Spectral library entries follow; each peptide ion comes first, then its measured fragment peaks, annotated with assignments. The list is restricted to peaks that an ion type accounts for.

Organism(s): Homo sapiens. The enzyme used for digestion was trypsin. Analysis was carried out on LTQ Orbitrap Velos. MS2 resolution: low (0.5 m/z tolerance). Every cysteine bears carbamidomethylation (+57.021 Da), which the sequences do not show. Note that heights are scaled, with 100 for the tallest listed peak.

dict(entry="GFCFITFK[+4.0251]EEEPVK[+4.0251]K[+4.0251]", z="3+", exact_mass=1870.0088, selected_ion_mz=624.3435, peaks=[(365.1, 6, "b3"), (479.3, 4, "y4"), (499.6, 6, "y8++"), (556.2, 38, "y13+++"), (605.3, 21, "y14+++"), (615.0, 21, "y10-H2O++"), (680.5, 14, "y11++"), (737.4, 3, "y6"), (753.7, 40, "y12++"), (834.1, 100, "y13++"), (866.4, 5, "y7"), (867.4, 2, "y7 iso1")])
Chance of being right: 0.99

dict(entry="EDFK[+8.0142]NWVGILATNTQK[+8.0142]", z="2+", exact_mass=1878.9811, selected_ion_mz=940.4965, peaks=[(498.3, 5, "y4"), (510.2, 4, "b4-H2O"), (599.3, 14, "y5"), (642.4, 4, "b5"), (670.3, 28, "y6"), (671.3, 4, "y6 iso1"), (745.1, 29, "y13++"), (783.4, 48, "y7"), (818.4, 100, "y14++"), (828.4, 11, "b6"), (896.5, 13, "y8"), (909.4, 19, "b7-H2O"), (927.4, 17, "b7"), (931.2, 36, "precursor-H2O++"), (953.5, 65, "y9"), (954.5, 12, "y9 iso1"), (1052.5, 47, "y10"), (1053.6, 5, "y10 iso1"), (1079.5, 10, "b9-H2O"), (1097.4, 15, "b9"), (1210.5, 13, "b10"), (1238.6, 30, "y11"), (1263.6, 5, "b11-H2O"), (1281.6, 9, "b11"), (1335.6, 4, "y12-NH3"), (1352.6, 40, "y12"), (1353.6, 12, "y12 iso1")])
Chance of being right: 0.99

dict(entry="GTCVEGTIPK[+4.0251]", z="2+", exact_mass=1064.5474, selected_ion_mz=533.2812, peaks=[(230.1, 3, "y2-H2O"), (248.1, 19, "y2"), (301.0, 9, "b3-H2O"), (319.0, 7, "b3"), (361.2, 7, "y3"), (418.2, 11, "b4"), (454.2, 54, "y8++"), (519.2, 20, "y5"), (524.3, 100, "precursor-H2O++"), (648.3, 24, "y6"), (649.3, 5, "y6 iso1"), (687.2, 5, "b7-H2O"), (705.3, 4, "b7"), (747.3, 17, "y7"), (748.4, 3, "y7 iso1"), (800.2, 23, "b8-H2O"), (801.2, 6, "b8-H2O iso1"), (818.2, 24, "b8"), (819.3, 6, "b8 iso1"), (907.3, 8, "y8"), (915.4, 3, "b9")])
Chance of being right: 0.99

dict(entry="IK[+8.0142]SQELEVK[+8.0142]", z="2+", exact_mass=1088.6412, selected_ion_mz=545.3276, peaks=[(250.1, 4, "b2"), (254.1, 5, "y2"), (479.8, 11, "y8-H2O++"), (488.8, 16, "y8++"), (536.3, 100, "precursor-H2O++"), (753.3, 3, "y6"), (823.3, 2, "y7-NH3"), (836.4, 9, "b7"), (837.4, 3, "b7 iso1"), (840.4, 40, "y7"), (841.4, 15, "y7 iso1"), (935.5, 3, "b8"), (936.4, 2, "b8 iso1")])
Chance of being right: 0.99

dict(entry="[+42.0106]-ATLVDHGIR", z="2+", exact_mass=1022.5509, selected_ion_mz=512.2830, peaks=[(197.1, 4, "b2-H2O"), (215.1, 1, "b2"), (310.1, 5, "b3-H2O"), (345.2, 3, "y3"), (348.8, 2, "y6++"), (405.3, 6, "y7++"), (427.2, 1, "b4"), (455.9, 6, "y8++"), (482.3, 7, "y4"), (503.3, 100, "precursor-H2O++"), (597.3, 10, "y5"), (598.3, 3, "y5 iso1"), (696.3, 9, "y6"), (697.3, 3, "y6 iso1"), (809.4, 10, "y7"), (810.4, 4, "y7 iso1")])
Chance of being right: 0.85